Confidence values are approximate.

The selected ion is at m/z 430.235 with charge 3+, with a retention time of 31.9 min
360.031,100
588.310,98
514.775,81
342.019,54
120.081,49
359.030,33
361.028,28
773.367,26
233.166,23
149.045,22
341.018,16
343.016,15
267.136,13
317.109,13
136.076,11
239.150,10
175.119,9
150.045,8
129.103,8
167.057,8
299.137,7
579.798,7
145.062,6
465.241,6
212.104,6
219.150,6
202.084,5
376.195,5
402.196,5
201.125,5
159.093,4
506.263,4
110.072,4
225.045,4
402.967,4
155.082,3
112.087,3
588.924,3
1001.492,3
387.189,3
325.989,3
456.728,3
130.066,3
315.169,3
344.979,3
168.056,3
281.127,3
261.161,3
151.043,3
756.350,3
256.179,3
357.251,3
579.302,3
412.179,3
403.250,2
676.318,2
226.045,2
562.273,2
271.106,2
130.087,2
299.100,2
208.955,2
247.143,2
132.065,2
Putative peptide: LFVRPNWSNR (almost certain, 99%)
Chemical formula: C59H89N19O14
Monoisotopic mass: 1287.6836 Da
Share of listed intensity explained: 45%
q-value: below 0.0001
Neutral mass: 1287.683 Da
Peak identities: immonium R-NH3 at 112.087, immonium F at 120.081, immonium W at 159.093, y1 at 175.119, int(SN) at 202.084, int(PN) at 212.104, int(FV-CO) at 219.150, a2 at 233.166, int(FV) at 247.143, int(VR) at 256.179, b2 at 261.161, y3 at 376.195, y6²⁺ at 387.189, y7-NH3²⁺ at 456.728, y7²⁺ at 465.241, y8-NH3²⁺ at 506.263, y8²⁺ at 514.775, y4 at 562.273, y9-H2O²⁺ at 579.302, y9-NH3²⁺ at 579.798, y9²⁺ at 588.310, y5 at 676.318, y6-NH3 at 756.350, y6 at 773.367

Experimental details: Taxon: Saccharomyces cerevisiae. Sample conditions: material: mitochondria; method: Orbitrap Exploris 480, DDA positive mode. The digest was prepared with trypsin.